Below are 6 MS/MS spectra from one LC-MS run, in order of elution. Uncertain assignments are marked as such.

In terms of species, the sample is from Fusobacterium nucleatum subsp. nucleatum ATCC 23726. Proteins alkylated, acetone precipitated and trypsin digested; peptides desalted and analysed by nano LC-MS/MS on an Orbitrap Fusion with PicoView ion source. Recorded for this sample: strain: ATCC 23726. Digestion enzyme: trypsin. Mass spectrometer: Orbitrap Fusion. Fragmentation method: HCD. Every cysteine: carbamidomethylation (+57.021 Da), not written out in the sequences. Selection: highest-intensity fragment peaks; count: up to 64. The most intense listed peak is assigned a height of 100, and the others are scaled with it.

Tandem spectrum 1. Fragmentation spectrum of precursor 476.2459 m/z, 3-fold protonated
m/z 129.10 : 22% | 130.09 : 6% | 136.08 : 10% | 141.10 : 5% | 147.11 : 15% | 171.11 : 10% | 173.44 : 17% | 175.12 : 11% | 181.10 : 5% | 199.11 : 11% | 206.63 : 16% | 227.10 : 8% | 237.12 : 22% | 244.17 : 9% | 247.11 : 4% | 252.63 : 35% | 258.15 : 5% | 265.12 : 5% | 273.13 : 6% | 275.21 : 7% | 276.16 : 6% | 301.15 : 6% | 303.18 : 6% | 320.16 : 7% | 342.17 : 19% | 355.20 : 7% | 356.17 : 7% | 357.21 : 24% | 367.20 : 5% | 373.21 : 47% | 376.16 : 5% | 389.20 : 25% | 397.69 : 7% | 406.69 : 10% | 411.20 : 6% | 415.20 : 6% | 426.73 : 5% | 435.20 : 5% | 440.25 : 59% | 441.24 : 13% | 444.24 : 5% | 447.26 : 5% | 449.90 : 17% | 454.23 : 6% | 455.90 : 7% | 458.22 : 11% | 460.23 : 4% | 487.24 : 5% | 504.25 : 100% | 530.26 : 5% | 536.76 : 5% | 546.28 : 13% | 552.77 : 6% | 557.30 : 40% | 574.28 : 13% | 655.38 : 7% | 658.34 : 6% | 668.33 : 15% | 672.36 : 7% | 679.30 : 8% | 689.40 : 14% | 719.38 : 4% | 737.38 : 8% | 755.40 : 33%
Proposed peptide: KEVM(+15.99)PAPTP(+15.99)APEK
Certainty: 60%
Other contenders: KEVM(+15.99)PAPTPAP(+15.99)EK - 10%
Localization is not certain.
Peak assignments (best match): 129.10 y1-H2O; 130.09 y1-NH3; 147.11 y1; 171.11 int(PT-CO); 181.10 int(PT-H2O); 199.11 int(PT); 227.10 int(PE); 247.11 int(VM(+15.99)); 252.63 b4^2+; 258.15 b2; 276.16 y2; 301.15 b5^2+; 355.20 y3-H2O; 357.21 b3; 367.20 int(PAPT); 373.21 y3; 376.16 int(EVM(+15.99)); 415.20 int(VM(+15.99)PA); 440.25 b4-CH4SO; 504.25 b4; 557.30 y5; 658.34 y6; 737.38 y7-H2O; 755.40 y7

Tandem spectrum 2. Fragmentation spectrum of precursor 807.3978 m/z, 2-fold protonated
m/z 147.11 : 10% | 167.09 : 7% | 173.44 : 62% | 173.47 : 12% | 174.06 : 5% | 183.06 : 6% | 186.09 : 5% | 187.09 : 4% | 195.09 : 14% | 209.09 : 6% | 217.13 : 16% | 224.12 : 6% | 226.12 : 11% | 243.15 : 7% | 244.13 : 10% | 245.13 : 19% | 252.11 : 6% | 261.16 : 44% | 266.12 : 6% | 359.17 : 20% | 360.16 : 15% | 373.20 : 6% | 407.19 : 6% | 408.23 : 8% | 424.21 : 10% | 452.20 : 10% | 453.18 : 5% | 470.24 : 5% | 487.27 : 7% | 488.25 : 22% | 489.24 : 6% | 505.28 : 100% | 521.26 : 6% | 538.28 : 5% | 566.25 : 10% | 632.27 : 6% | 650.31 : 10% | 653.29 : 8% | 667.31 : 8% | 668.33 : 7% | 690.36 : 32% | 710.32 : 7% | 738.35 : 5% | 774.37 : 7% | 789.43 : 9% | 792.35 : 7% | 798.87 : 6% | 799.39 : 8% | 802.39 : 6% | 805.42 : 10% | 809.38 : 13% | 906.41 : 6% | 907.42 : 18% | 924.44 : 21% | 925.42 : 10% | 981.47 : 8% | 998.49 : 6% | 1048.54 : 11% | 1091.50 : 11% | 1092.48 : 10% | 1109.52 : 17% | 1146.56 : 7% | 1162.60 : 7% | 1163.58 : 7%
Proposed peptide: unknown

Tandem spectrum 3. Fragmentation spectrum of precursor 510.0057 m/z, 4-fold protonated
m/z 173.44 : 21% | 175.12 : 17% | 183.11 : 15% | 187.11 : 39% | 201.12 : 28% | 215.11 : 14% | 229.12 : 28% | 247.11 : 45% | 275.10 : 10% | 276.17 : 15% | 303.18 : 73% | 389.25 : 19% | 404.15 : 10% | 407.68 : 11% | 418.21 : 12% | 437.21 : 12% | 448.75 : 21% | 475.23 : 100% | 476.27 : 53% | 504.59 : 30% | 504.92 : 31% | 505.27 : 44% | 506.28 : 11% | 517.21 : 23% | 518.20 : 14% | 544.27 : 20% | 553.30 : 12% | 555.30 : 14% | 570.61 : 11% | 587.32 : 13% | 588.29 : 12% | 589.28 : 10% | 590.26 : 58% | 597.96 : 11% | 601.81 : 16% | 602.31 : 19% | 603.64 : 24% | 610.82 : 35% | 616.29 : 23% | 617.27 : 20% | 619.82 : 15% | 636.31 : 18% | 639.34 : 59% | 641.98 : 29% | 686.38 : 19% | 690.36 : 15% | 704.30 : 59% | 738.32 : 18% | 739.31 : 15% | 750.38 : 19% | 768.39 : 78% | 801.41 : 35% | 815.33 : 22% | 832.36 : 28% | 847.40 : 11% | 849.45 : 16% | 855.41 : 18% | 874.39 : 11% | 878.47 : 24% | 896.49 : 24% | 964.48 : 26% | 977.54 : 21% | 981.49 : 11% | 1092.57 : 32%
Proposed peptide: IDVTSRLEYKQNN(+0.98)GDAGR
Certainty: 98%
Bond coverage: 10 of 17
Peak assignments: 175.12 y1; 201.12 a2; 229.12 b2; 303.18 y3; 407.68 y8-H2O^2+; 418.21 y4; 448.75 b8-H2O^2+; 475.23 y5; 570.61 y15^3+; 590.26 y6; 603.64 y16^3+; 641.98 y17^3+; 704.30 y7; 815.33 y8-NH3; 832.36 y8; 855.41 y15^2+; 896.49 b8-H2O

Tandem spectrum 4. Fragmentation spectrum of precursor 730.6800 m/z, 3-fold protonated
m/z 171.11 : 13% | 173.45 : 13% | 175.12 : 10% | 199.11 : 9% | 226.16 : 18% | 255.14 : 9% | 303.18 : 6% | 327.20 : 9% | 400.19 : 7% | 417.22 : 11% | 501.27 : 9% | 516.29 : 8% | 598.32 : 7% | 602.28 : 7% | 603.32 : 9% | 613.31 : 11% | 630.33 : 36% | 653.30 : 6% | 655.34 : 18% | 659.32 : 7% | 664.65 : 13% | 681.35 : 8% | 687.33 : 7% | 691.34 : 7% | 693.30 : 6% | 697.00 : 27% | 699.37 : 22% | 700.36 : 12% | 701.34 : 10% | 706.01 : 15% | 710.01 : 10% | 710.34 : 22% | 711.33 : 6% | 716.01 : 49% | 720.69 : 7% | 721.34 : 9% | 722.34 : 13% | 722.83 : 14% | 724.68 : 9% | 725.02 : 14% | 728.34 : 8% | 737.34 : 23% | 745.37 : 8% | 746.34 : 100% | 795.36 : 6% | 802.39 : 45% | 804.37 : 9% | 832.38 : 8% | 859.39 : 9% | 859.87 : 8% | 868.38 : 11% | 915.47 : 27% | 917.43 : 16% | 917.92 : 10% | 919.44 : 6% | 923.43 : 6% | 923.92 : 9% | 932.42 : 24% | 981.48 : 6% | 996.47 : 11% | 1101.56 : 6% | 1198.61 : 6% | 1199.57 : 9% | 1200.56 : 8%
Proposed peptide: unidentified

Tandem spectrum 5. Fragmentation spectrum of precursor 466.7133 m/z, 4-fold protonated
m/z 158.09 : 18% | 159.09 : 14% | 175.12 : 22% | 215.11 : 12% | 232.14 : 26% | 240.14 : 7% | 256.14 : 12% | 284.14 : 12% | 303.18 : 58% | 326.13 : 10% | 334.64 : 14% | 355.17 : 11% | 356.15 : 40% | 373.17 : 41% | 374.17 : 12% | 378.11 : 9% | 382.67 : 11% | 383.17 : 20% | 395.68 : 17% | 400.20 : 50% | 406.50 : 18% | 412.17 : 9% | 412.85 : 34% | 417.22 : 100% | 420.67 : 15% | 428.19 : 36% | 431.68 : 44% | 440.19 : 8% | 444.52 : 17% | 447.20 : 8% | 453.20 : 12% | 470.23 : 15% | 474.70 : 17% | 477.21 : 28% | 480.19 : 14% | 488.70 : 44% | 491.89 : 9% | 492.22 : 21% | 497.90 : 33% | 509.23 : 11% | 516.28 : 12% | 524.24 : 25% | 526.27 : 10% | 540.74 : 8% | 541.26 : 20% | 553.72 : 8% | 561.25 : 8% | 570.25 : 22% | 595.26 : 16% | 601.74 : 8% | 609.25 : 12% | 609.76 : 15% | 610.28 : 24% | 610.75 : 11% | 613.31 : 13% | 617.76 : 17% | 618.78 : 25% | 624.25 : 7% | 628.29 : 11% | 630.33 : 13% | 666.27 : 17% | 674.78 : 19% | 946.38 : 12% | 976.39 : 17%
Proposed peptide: KEDPASPWLGDNVNAGR + a calcium ion in place of two protons (+37.947 Da) (site open)
Certainty: 90%
Peak assignments: 158.09 y1-NH3; 159.09 immonium W; 175.12 y1; 215.11 y2-NH3; 232.14 y2; 240.14 b2-H2O; 284.14 int(PW); 303.18 y3; 355.17 b3-H2O; 356.15 b3-NH3; 373.17 b3; 400.20 y4-NH3; 417.22 y4; 420.67 y8^2+; 453.20 b4-NH3; 470.23 b4; 477.21 y9^2+; 516.28 y5; 524.24 b5-NH3; 541.26 b5; 561.25 y10-H2O^2+; 570.25 y10^2+; 609.25 b11-NH3^2+; 613.31 y6-NH3; 617.76 b11^2+; 618.78 y11^2+; 628.29 b6; 630.33 y6; 666.27 b12-NH3^2+; 674.78 b12^2+

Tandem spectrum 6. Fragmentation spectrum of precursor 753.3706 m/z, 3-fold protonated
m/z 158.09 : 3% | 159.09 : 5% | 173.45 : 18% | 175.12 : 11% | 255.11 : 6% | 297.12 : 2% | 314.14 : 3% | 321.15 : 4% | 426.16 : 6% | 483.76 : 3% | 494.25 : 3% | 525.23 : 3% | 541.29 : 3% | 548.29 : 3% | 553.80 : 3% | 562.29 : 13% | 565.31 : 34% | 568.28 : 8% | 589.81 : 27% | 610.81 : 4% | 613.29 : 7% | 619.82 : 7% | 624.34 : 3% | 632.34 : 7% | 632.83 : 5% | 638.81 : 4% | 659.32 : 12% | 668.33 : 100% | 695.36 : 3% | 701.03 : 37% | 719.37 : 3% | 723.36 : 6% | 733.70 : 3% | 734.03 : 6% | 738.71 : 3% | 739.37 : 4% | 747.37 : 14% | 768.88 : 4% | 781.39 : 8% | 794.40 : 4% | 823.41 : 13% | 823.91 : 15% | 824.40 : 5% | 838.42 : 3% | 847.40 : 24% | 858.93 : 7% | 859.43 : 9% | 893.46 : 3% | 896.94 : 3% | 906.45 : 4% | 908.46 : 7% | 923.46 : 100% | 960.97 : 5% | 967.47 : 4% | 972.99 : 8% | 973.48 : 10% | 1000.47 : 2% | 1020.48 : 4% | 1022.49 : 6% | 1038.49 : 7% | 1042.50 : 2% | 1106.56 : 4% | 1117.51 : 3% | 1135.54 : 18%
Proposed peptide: no confident match